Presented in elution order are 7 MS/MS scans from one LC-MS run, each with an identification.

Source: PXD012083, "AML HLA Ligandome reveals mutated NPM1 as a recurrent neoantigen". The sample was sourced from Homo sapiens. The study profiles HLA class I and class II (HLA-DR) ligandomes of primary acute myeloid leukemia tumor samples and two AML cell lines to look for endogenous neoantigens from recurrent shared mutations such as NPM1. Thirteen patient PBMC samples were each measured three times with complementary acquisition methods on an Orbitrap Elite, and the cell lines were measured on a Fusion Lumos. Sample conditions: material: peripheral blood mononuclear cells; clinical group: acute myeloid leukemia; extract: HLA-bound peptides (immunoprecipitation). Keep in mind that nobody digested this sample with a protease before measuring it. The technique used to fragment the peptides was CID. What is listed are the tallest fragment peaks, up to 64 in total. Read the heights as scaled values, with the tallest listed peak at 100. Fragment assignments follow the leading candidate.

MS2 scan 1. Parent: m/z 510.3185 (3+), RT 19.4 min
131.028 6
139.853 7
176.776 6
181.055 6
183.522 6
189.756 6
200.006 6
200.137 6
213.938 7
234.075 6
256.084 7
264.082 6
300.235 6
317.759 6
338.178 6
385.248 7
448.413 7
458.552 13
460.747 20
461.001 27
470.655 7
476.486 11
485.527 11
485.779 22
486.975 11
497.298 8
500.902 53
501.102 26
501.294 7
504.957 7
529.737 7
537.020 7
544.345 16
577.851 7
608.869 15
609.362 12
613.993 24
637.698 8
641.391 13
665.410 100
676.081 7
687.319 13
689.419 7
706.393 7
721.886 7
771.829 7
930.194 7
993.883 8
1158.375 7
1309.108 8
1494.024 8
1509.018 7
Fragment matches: 689.419 y6, 544.345 y10++, 608.869 y11++ +E, 665.410 y12++ +L, 200.137 b2 +AK, 641.391 b6, 385.248 b7++ +K
ID: AKLEKAKAKELATK - 0.90
Modified residues: none | Calculated monoisotopic mass: 1527.9348 Da | From protein: Large ribosomal subunit protein eL8 (RPL7A, P62424)

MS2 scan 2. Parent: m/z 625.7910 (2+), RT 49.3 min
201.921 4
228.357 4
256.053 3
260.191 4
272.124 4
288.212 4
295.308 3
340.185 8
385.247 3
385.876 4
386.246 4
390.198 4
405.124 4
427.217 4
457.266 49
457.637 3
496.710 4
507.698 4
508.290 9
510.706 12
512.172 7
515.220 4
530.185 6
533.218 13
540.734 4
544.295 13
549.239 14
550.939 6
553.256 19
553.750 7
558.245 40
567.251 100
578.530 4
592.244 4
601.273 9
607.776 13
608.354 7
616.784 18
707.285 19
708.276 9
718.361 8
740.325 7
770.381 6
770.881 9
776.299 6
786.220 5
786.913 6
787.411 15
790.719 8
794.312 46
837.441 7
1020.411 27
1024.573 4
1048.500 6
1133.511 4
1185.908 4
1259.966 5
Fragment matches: 457.266 y4, 544.295 y5 +S, 718.361 y7 +SS, 1048.500 y10 +DSK, 405.124 b4, 533.218 b5 +K, 707.285 b7 +SS, 794.312 b8 +S, 1020.411 b10 +PE, 510.706 b10++, 1133.511 b11 +L, 567.251 b11++, 776.299 b8-H2O, 558.245 b11-H2O++, 616.784 p-H2O++, 272.124 SSP internal, 340.185 PEL internal, 390.198 SKSS internal, 427.217 SPEL internal
ID: SDDSKSSSPELV - 0.99
Modified residues: none | Calculated monoisotopic mass: 1249.5674 Da | From protein: Rho GTPase-activating protein 1 (ARHGAP1, Q07960)

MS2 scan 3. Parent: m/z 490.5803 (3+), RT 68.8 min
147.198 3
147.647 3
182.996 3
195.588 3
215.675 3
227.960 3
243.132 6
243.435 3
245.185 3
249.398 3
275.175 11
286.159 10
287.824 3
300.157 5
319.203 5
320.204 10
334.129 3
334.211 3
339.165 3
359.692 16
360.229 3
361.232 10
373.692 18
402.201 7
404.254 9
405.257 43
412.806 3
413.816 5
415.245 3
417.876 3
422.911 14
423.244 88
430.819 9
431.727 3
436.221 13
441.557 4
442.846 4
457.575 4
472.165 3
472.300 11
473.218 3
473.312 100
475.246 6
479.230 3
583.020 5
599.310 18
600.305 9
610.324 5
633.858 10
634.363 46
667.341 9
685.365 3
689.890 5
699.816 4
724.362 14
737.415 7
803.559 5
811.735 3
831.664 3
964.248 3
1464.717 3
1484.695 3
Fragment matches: 610.324 y6, 667.341 y7 +G, 724.362 y8 +G, 436.221 y9++ +F, 599.310 b5, 300.157 b5++, 373.692 b6++ +F, 402.201 b7++ +G
ID: GFRTHFGGGKTTGF - 0.90
Modified residues: none | Calculated monoisotopic mass: 1468.7211 Da | From protein: Small ribosomal subunit protein eS24 (RPS24, P62847)

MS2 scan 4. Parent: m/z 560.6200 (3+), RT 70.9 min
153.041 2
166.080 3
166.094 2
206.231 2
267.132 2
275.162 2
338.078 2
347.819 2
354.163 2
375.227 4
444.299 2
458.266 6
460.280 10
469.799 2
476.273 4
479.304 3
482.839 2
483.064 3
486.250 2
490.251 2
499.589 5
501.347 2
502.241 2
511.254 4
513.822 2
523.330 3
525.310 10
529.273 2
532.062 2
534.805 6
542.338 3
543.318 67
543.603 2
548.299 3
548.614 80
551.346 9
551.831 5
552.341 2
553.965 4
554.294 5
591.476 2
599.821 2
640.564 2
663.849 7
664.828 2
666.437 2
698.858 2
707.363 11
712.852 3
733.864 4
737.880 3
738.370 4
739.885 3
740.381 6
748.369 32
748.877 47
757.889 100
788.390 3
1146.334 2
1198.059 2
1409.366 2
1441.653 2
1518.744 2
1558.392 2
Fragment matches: 267.132 y2 +TF, 354.163 y3 +S, 712.852 y12++, 748.369 y13++ +A, 534.805 b10++, 663.849 b12++ +EE, 707.363 b13++ +S, 757.889 b14++ +T, 698.858 b13-NH3++, 748.877 b14-H2O++
ID: AIAAKEKDIQEESTF - 0.90
Modified residues: none | Calculated monoisotopic mass: 1678.8414 Da | From protein: Leucine-rich PPR motif-containing protein, mitochondrial (LRPPRC, P42704)

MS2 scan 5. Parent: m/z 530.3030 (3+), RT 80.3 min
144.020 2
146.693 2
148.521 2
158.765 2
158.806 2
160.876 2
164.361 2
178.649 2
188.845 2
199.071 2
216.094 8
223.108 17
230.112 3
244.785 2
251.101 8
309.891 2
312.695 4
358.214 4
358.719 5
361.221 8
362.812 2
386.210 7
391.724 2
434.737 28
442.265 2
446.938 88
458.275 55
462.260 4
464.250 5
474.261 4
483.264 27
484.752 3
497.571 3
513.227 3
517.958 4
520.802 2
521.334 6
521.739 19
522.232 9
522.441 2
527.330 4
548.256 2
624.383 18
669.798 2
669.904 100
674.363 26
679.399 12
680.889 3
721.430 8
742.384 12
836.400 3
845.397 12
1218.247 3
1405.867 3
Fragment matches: 527.330 y5, 624.383 y6 +P, 312.695 y6++, 721.430 y7 +P, 361.221 y7++, 458.275 y9++ +PP, 669.904 y13++, 446.938 y13+++, 251.101 b2 +SY, 674.363 b6, 386.210 b7++ +P, 434.737 b8++ +P, 483.264 b9++ +P, 474.261 b9-H2O++, 223.108 a2
ID: SYPARVPPPPPIARA - 0.90
Modified residues: none | Calculated monoisotopic mass: 1587.8885 Da | From protein: Heterogeneous nuclear ribonucleoproteins C1/C2 (HNRNPC, P07910)

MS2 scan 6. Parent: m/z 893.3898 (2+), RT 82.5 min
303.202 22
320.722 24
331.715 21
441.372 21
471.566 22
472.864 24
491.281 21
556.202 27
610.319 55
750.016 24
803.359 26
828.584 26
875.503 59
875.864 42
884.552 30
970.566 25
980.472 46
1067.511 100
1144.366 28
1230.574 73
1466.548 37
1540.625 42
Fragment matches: 303.202 y3 +GKV, 610.319 y6 +SGY, 980.472 y9 +NQQ, 1067.511 y10 +S, 1230.574 y11 +Y, 556.202 b5, 1466.548 b13-NH3
ID: YGYGDYSNQQSGYGKV - 0.90
Modified residues: none | Calculated monoisotopic mass: 1784.7642 Da | From protein: Heterogeneous nuclear ribonucleoprotein D0 (HNRNPD, Q14103)

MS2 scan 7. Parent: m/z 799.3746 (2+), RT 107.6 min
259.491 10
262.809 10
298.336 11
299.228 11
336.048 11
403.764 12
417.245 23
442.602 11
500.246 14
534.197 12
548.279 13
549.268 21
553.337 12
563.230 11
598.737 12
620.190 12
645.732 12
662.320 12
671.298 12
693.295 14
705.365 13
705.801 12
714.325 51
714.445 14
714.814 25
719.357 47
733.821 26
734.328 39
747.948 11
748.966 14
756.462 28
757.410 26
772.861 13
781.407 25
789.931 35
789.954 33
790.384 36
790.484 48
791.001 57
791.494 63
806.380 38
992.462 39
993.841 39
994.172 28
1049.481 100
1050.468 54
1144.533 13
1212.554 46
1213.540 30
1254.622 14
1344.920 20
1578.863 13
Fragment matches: 417.245 y3 +ERI, 548.279 y4 +M, 662.320 y5 +N, 719.357 y6 +G, 806.380 y7 +S, 992.462 y8 +W, 1049.481 y9 +G, 1212.554 y10 +Y, 714.325 y12++ +SQ, 549.268 b5, 1050.468 b10, 733.821 b13++ +MER, 705.801 y12-NH3++, 790.384 p-H2O++, 734.328 b13++ 13C
ID: VASQYGWSGNMERI - 0.99
Modified residues: none | Calculated monoisotopic mass: 1596.7355 Da